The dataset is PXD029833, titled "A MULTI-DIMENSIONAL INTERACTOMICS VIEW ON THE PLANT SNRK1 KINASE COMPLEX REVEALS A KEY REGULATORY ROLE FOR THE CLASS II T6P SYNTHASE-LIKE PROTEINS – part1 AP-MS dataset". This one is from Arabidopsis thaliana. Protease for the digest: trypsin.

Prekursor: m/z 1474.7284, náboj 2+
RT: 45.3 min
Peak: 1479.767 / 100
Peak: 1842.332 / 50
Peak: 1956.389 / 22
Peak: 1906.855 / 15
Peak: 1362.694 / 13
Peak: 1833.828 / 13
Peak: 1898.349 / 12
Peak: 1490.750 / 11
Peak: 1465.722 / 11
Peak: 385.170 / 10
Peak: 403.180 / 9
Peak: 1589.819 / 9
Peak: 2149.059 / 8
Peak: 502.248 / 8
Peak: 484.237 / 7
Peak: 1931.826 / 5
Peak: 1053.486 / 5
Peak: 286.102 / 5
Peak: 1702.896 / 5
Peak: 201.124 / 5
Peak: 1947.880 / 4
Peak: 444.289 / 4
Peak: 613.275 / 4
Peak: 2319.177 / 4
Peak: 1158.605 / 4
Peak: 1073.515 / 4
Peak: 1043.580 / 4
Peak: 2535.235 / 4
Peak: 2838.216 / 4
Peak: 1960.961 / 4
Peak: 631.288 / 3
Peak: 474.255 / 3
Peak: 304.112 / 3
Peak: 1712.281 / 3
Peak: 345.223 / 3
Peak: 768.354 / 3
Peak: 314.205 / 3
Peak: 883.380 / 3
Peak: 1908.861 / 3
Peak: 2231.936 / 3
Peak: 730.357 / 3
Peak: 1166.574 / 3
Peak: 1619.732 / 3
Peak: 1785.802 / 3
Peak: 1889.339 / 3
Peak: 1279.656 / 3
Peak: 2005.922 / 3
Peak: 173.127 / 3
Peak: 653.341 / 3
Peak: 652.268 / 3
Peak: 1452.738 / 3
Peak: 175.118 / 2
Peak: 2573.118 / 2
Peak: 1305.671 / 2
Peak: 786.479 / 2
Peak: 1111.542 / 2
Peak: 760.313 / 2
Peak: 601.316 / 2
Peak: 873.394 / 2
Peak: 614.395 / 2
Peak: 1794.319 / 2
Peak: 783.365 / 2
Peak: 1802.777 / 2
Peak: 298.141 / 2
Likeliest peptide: QWVDTGLSTEELVQGFDQETAAVVVAR
Assignment confidence: 0.99
Modified residues: none | Elemental formula: C129H202N34O45 | Calculated monoisotopic mass: 2947.4563 Da | Explained intensity: 20% | Bond coverage: 15 of 26 | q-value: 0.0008 | Observed mass: 2947.442 Da | Order not shown by the fragments: Q1-V3, D4-T5, G6-L7, S8-E11, Q18-E19, T20-A21, A22-V23, V25-A26
Peaks accounted for:
1362.69: y13
1490.75: y14
1465.72: precursor-H2O^2
1589.82: y15
2149.06: y20
1702.90: y16
444.29: y4
2319.18: y22
1158.61: y11
1043.58: y10
2535.24: y24
345.22: y3
175.12: y1
1305.67: y12
786.48: y8
614.40: y6
783.37: b7-NH3